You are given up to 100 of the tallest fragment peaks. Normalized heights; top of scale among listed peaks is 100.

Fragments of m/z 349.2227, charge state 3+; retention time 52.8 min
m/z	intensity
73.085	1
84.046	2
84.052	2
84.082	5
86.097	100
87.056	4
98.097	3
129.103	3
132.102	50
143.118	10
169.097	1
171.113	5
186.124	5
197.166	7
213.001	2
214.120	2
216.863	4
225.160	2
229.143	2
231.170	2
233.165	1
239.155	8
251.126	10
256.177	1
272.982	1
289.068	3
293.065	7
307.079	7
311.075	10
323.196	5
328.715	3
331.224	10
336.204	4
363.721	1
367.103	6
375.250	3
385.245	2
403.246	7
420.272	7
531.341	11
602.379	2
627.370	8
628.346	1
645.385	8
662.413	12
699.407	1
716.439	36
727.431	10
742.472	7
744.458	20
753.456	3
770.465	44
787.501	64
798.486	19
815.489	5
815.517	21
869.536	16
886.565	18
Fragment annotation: y1 (132.102); y2 (231.170); b2 (256.177); b3 (403.246); b4 (531.341); b5 (645.385); b5(2+) (323.196); b6 (744.458); b7 (815.489); b5-H2O (627.370); b6-NH3 (727.431); b6-H2O(2+) (363.721); a3 (375.250); immonium K-NH3 (84.082); immonium L/I (86.097); immonium N (87.056)
Rank 1: RVFKNVAVI
Certainty: very strong
Mods: none
Calculated mass: 1044.6444 Da
Explained intensity: 39%
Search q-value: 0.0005
Neutral mass: 1044.646 Da
Stretches of unproven order: R1-V2

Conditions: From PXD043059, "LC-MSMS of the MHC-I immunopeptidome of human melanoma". Origin (species): Homo sapiens. Sample conditions: extract: MHC class I immunoprecipitated peptides. The peptides under study were measured in the absence of a protease digestion step. Note that the instrument was orbitrap.